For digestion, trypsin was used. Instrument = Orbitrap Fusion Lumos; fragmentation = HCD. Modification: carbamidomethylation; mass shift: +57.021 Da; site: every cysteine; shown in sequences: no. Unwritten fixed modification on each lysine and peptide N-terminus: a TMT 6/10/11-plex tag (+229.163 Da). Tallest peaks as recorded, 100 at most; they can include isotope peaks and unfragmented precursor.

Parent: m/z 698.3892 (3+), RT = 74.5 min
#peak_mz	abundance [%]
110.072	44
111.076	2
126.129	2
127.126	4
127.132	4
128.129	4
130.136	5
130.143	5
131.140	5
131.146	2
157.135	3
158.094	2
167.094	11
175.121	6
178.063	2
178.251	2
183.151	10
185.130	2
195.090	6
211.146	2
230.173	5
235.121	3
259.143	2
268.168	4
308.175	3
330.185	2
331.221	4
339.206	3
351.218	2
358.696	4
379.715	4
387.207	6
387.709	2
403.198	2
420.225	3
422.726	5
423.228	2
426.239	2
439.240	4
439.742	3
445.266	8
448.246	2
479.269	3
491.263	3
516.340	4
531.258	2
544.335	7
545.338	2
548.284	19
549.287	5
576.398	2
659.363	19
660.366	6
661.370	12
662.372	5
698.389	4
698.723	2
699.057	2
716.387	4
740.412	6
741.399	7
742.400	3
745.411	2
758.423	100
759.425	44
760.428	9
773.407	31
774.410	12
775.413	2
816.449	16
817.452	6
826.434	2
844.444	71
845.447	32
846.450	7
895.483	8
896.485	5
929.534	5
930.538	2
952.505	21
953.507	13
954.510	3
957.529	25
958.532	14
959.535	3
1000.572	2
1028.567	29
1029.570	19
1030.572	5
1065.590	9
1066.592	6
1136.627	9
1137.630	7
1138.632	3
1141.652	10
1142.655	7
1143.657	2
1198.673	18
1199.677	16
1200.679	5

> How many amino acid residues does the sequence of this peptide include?
20 amino acid residues.

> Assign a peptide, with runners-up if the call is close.
TNVN(+0.98)GGAIALGHPIGASGTR - 0.99

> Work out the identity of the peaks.
110.072 is imm H, 111.076 is imm H 13C, 126.129 is tag reporter, 127.126 is tag reporter, 127.132 is tag reporter, 128.129 is tag reporter, 130.136 is tag reporter, 130.143 is tag reporter, 131.140 is tag reporter, 131.146 is tag reporter, 157.135 is int. AI-CO, 158.094 is y1-NH3, 167.094 is int. GH-CO, 175.121 is y1, 183.151 is int. PI-CO, 185.130 is int. AI, 195.090 is int. GH, 211.146 is int. PI, 230.173 is whole tag, 235.121 is int. HP, 259.143 is y2-NH3, 268.168 is int. PIG, 308.175 is int. LGH, 331.221 is b1, 339.206 is int. PIGA, 379.715 is y8(2+), 403.198 is y4-NH3, 420.225 is y4, 426.239 is int. PIGAS, 439.240 is y9-H2O(2+), 439.742 is y9-H2O(2+) 13C, 445.266 is b2, 448.246 is y9(2+), 491.263 is y5, 516.340 is a3, 531.258 is y6-NH3, 544.335 is b3, 545.338 is b3 13C, 548.284 is y6, 549.287 is y6 13C, 659.363 is b4, 660.366 is b4 13C, 661.370 is y7, 662.372 is y7 13C, 698.389 is precursor(3+), 698.723 is precursor(3+) 13C, 699.057 is precursor(3+) 13C2, 716.387 is b5, 740.412 is y8-H2O, 741.399 is y8-NH3, 742.400 is y8-NH3 13C, 745.411 is a6, 758.423 is y8, 759.425 is y8 13C, 760.428 is y8 13C2, 773.407 is b6, 774.410 is b6 13C, 775.413 is b6 13C2, 816.449 is a7, 817.452 is a7 13C, 826.434 is b7-H2O, 844.444 is b7, 845.447 is b7 13C, 846.450 is b7 13C2, 895.483 is y9, 896.485 is y9 13C, 929.534 is a8, 930.538 is a8 13C, 952.505 is y10, 953.507 is y10 13C, 954.510 is y10 13C2, 957.529 is b8, 958.532 is b8 13C, 959.535 is b8 13C2, 1000.572 is a9, 1028.567 is b9, 1029.570 is b9 13C, 1030.572 is b9 13C2, 1065.590 is y11, 1066.592 is y11 13C, 1136.627 is y12, 1137.630 is y12 13C, 1138.632 is y12 13C2, 1141.652 is b10, 1142.655 is b10 13C, 1143.657 is b10 13C2, 1198.673 is b11, 1199.677 is b11 13C, 1200.679 is b11 13C2

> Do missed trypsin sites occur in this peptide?
No missed sites.